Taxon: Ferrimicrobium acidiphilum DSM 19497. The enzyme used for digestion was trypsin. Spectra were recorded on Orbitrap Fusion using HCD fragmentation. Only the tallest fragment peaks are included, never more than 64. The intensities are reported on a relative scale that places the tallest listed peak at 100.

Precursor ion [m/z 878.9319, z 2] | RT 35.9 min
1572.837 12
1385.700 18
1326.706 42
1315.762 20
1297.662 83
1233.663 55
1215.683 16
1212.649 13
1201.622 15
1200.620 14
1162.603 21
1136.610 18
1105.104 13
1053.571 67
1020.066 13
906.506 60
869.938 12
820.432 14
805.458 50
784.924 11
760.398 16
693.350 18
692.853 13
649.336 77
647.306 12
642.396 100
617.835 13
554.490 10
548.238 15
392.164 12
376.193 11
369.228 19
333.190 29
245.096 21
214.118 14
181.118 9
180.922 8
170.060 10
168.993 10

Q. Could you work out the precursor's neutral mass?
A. Multiplying (m/z − 1.00728) by 2 gives a neutral mass of 1755.849 Da.

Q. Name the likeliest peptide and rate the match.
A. SGLDSPM(+15.99)FTYPLVGTR
Reliability: 0.98

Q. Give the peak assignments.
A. 245.096: internal-PM(+15.99); 333.190: y3; 392.164: internal-PM(+15.99)F; 642.396: y6; 649.336: y11^2; 692.853: y12^2; 693.350: y12^2 iso1; 805.458: y7; 869.938: p-H2O^2; 906.506: y8; 1053.571: y9; 1136.610: y10-CH4SO; 1200.620: y10; 1201.622: y10 iso1; 1233.663: y11-CH4SO; 1297.662: y11

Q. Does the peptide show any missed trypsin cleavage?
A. It has none.

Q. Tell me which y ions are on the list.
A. y3, y6, y7, y8, y9, y10, y11 and y12.